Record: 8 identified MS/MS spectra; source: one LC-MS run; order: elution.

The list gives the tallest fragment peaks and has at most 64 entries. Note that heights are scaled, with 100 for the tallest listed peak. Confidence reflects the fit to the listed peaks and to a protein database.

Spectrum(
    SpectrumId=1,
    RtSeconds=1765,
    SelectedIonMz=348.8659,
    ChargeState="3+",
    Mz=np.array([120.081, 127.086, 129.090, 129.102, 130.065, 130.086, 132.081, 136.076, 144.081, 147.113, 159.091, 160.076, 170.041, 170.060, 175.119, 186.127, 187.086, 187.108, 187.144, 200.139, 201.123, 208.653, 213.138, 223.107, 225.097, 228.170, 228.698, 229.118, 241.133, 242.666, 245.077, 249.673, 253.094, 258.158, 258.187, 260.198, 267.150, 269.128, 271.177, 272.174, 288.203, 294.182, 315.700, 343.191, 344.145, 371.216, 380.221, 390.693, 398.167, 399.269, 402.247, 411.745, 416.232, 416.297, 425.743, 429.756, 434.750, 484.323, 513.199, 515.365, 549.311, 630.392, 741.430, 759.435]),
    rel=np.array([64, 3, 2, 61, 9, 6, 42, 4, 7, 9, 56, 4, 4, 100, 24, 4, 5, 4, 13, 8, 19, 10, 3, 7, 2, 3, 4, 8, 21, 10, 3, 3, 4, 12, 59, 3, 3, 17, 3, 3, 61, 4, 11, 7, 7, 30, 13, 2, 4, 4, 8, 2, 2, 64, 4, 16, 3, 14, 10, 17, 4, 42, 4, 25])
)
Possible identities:
1) WVEDVKLR (confidence 0.99)
Mods: none
Fragment ions:
* 416.30 = y3
* 288.20 = y2
* 258.19 = y4++
* 159.09 = imm(W)
* 630.39 = y5
* 371.22 = y6-H2O++
* 759.44 = y6
* 175.12 = y1
* 201.12 = internal VE-CO
* 515.37 = y4
* 429.76 = y7++
* 380.22 = y6++
* 258.16 = a2
* 315.70 = y5++
* 208.65 = y3++
* 229.12 = internal VE
* 200.14 = y3-NH3++
* 344.15 = internal VED
* 343.19 = p-NH3+++
* 399.27 = y3-NH3
* 741.43 = y6-H2O
* 245.08 = internal ED
* 271.18 = y2-NH3
* 228.17 = internal VK
* 249.67 = y4-NH3++

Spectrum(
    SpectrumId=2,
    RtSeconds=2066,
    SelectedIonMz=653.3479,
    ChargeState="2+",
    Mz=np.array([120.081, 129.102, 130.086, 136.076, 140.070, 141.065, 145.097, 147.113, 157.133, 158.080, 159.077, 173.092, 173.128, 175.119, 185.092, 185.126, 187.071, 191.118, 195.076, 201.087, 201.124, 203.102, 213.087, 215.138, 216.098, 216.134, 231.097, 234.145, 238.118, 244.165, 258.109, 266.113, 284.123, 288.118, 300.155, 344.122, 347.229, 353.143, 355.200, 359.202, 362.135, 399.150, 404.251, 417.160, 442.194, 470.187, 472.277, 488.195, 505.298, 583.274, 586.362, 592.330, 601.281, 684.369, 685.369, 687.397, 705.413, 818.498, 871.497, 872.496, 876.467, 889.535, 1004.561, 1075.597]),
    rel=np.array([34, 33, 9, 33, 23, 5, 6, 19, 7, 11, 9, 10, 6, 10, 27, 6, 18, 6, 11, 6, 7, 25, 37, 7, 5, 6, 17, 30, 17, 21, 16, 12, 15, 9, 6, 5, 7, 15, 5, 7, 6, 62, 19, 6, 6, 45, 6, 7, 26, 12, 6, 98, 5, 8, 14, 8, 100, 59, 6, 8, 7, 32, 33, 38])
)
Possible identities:
1) ETADALISTGLSK (confidence 0.99)
Mods: none
Fragment ions:
* 705.41 = y7
* 592.33 = y6
* 399.15 = b4-H2O
* 818.50 = y8
* 470.19 = b5-H2O
* 1075.60 = y11
* 213.09 = b2-H2O
* 129.10 = y1-H2O
* 1004.56 = y10
* 889.54 = y9
* 234.15 = y2
* 505.30 = y5
* 203.10 = a2
* 404.25 = y4
* 147.11 = y1
* 187.07 = internal AD
* 231.10 = b2
* 258.11 = internal ADA
* 284.12 = b3-H2O
* 583.27 = b6-H2O
* 173.09 = internal TA
* 288.12 = internal TAD
* 159.08 = internal TG
* 130.09 = y1-NH3
* 687.40 = y7-H2O
* 347.23 = y3
* 201.12 = internal IS
* 488.20 = b5
* 417.16 = b4
* 216.13 = y2-H2O
* 145.10 = internal TA-CO
* 300.16 = internal DAL
* 173.13 = internal IS-CO
* 141.07 = internal TG-H2O
* 601.28 = b6

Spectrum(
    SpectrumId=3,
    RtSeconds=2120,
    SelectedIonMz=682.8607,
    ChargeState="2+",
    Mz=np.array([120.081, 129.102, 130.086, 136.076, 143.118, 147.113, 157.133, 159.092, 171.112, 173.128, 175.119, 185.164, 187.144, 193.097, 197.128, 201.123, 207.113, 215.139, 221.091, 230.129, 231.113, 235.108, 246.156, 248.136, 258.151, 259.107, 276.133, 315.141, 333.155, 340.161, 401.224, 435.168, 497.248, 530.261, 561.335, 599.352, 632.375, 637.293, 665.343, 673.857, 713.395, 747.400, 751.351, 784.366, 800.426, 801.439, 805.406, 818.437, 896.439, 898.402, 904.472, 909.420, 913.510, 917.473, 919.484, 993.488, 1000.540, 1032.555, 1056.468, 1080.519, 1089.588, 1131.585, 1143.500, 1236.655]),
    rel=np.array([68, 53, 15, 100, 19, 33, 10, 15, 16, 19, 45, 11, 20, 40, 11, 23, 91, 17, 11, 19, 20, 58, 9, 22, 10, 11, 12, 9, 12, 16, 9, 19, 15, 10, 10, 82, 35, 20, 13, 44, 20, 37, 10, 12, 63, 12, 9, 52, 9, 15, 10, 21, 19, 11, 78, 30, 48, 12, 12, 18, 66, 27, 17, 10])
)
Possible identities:
1) QFGLTADATIATR (confidence 0.99)
Mods: none
Fragment ions:
* 919.48 = y9
* 120.08 = imm(F)
* 1089.59 = y11
* 800.43 = y8-H2O
* 818.44 = y8
* 175.12 = y1
* 673.86 = p-H2O++
* 747.40 = y7
* 632.38 = y6
* 248.14 = a2
* 333.16 = b3
* 276.13 = b2
* 259.11 = b2-NH3
* 1236.66 = y12
* 530.26 = b5-NH3
* 561.34 = y5
* 315.14 = b3-H2O

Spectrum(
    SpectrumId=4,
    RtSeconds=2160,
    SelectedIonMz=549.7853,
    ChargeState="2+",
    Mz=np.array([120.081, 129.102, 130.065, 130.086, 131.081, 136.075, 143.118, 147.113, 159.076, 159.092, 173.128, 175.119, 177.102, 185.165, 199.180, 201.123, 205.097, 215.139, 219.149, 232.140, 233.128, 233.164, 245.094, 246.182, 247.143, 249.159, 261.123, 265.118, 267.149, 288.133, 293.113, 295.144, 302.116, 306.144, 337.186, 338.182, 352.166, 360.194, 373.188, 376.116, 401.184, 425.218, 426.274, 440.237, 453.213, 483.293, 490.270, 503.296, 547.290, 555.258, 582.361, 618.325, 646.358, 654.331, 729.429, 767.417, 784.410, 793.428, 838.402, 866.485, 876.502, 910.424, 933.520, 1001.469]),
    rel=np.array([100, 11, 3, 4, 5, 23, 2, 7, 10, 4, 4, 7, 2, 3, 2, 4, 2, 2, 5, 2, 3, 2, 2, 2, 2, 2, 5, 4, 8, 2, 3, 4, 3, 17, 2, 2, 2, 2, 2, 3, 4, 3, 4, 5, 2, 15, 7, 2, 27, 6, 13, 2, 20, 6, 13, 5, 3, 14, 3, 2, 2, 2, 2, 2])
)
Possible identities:
1) TGFFVGPM(ox)VK (confidence 0.99)
Mods: oxidation on M8
Fragment ions:
* 120.08 = imm(F)
* 547.29 = y5
* 646.36 = y6
* 306.14 = b3
* 483.29 = y5-CH4SO
* 793.43 = y7
* 729.43 = y7-CH4SO
* 582.36 = y6-CH4SO
* 129.10 = y1-H2O
* 159.08 = b2
* 267.15 = internal FF-CO
* 490.27 = y4
* 147.11 = y1
* 219.15 = internal FV-CO
* 131.08 = a2
* 295.14 = internal FF
* 130.09 = y1-NH3
* 401.18 = internal VGPM(ox)
* 425.22 = a4
* 302.12 = internal GPM(ox)
* 453.21 = b4
* 177.10 = internal GF-CO
* 288.13 = b3-H2O
* 876.50 = y8-CH4SO
* 246.18 = y2
* 205.10 = internal GF
* 352.17 = internal GFF
* 247.14 = internal FV
* 245.09 = internal PM(ox)
* 933.52 = y9-CH4SO

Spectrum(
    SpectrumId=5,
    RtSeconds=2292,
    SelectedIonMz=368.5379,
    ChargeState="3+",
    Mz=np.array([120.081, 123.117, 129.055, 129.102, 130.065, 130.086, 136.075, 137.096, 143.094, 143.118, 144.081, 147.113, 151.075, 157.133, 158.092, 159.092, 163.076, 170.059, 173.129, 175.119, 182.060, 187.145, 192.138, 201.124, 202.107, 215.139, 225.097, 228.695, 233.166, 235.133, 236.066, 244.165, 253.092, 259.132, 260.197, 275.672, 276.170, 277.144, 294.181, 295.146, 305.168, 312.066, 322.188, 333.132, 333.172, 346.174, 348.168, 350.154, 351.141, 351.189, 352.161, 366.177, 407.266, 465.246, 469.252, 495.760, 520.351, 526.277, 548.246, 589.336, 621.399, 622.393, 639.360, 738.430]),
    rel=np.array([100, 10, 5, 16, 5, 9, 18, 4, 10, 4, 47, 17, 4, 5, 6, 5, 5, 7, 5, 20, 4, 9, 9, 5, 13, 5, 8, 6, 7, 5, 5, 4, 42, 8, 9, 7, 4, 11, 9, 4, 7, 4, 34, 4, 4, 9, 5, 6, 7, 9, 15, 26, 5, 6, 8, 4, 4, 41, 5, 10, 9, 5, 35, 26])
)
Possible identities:
1) IDHVLGFFR (confidence 0.99)
Mods: none
Fragment ions:
* 120.08 = imm(F)
* 253.09 = internal DH
* 526.28 = y4
* 639.36 = y5
* 322.19 = y2
* 366.18 = b3
* 738.43 = y6
* 175.12 = y1
* 352.16 = internal DHV
* 225.10 = internal DH-CO
* 469.25 = y3
* 158.09 = y1-NH3
* 465.25 = b4
* 201.12 = a2
* 235.13 = y3++
* 348.17 = b3-H2O
* 295.15 = internal FF
* 495.76 = y8++

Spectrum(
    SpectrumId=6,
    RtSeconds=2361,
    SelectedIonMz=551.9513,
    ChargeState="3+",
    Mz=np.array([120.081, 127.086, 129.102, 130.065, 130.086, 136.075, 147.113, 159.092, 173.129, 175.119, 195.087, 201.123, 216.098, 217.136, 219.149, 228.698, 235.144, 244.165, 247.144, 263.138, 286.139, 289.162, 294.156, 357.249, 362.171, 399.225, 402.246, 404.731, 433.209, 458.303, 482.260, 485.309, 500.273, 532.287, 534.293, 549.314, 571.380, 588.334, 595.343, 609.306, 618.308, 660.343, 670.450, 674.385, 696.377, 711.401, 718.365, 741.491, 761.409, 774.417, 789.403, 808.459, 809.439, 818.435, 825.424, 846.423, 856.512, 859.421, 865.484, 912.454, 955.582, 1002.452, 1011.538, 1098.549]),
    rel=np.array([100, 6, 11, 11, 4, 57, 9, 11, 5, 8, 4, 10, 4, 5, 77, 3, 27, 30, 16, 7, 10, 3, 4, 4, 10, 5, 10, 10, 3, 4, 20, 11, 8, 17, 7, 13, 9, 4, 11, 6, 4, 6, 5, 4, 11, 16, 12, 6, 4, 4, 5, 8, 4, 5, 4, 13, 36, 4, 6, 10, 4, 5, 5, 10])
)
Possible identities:
1) YVVGHSVSEFFLNR (confidence 0.99)
Mods: none
Fragment ions:
* 120.08 = imm(F)
* 136.08 = imm(Y)
* 235.14 = a2
* 532.29 = y4-NH3
* 549.31 = y4
* 696.38 = y5
* 1098.55 = y9
* 402.25 = y3
* 912.45 = y7
* 175.12 = y1
* 263.14 = b2
* 609.31 = y10-H2O++
* 1011.54 = y8
* 618.31 = y10++
* 825.42 = y6
* 294.16 = internal VGH
* 289.16 = y2
Further peaks fit a co-eluting peptide: FVDAVLTIPK, charge 2, m/z 551.83; its peaks: y1 147.11, y2 244.17, b2 247.14, y3 357.25, b3 362.17, b4 433.21, y5 571.38, y6 670.45, y8 856.51, y9 955.58

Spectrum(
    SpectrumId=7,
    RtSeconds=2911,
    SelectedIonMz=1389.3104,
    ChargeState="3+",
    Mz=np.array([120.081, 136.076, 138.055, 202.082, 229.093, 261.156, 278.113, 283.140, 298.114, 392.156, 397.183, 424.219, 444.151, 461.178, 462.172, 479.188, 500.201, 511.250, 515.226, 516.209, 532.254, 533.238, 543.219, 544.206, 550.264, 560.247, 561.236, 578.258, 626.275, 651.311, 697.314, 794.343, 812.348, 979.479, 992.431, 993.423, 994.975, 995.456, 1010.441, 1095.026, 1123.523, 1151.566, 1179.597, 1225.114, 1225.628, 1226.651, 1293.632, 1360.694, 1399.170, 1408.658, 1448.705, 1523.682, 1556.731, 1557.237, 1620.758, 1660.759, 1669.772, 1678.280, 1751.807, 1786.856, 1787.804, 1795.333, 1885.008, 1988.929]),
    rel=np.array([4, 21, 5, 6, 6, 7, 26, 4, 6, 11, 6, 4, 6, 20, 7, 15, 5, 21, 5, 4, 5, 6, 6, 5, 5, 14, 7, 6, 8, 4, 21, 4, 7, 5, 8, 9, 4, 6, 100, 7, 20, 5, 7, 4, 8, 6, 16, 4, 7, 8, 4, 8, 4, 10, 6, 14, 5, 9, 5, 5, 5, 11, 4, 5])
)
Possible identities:
1) YNNSVSFNGATDVSNFFLSLSQIHDDGIIPTDADSYNK (confidence 0.99)
Mods: none
Fragment ions:
* 1010.44 = y9
* 278.11 = b2
* 697.31 = y6
* 136.08 = imm(Y)
* 511.25 = y4
* 1123.52 = y10
* 461.18 = b4-H2O
* 1293.63 = y12
* 479.19 = b4
* 1660.76 = y15
* 560.25 = b5-H2O
* 392.16 = b3
* 1557.24 = y28++ M+1
* 993.42 = y9-NH3
* 1408.66 = y13
* 1523.68 = y14
* 992.43 = y9-H2O
* 626.28 = y5
* 261.16 = y2
* 812.35 = b7
* 1095.03 = y20++
* 1399.17 = y25++
* 561.24 = b5-NH3
* 578.26 = b5
* 1620.76 = y30++
* 229.09 = internal NN
* 202.08 = internal NS
* 550.26 = a5
* 500.20 = internal PTDAD
* 1151.57 = y21++
* 1988.93 = y18
* 1448.71 = y26++
* 120.08 = imm(F)
* 424.22 = y3
* 1556.73 = y28++
* 794.34 = b7-H2O

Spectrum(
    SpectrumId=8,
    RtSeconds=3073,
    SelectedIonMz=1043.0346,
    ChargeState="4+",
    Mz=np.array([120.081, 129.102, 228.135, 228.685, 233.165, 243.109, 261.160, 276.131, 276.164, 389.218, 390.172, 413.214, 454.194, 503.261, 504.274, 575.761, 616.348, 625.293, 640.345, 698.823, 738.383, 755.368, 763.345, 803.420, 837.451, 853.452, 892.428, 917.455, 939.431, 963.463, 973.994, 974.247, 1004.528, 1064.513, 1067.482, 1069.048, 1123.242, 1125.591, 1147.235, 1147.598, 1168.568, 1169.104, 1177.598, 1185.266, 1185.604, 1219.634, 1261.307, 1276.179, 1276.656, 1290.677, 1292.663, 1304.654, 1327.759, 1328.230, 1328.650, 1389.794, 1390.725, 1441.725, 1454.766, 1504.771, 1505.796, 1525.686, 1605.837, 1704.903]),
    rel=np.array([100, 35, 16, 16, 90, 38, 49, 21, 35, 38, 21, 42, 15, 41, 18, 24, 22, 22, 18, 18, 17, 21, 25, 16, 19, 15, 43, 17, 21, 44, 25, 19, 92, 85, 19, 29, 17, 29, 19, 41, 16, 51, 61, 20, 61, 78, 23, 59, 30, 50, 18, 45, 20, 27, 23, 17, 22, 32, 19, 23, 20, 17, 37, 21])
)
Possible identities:
1) IFQNLDANQDEQVSFKEFVVLVTDVLITAHDNIHKE (confidence 0.90)
Mods: none; Organism: Sus scrofa
Fragment ions:
* 120.08 = imm(F)
* 233.17 = a2
* 1064.51 = y9
* 1185.60 = y31+++ M+1
* 1177.60 = y10
* 1290.68 = y11
* 261.16 = b2
* 963.46 = y8
* 892.43 = y7
* 413.21 = y3
* 503.26 = b4
* 243.11 = internal QN
* 389.22 = b3
* 1605.84 = y14
* 1504.77 = y13
* 616.35 = b5
* 755.37 = y6
* 1704.90 = y15
* 1505.80 = y26++
* 1185.27 = y31+++
* 640.35 = y5
* 1123.24 = y29+++
* 803.42 = y14++
* 228.14 = internal NL

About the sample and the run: The peptides come from proteins digested with trypsin. Instrument: Q Exactive HF (fragmentation by HCD).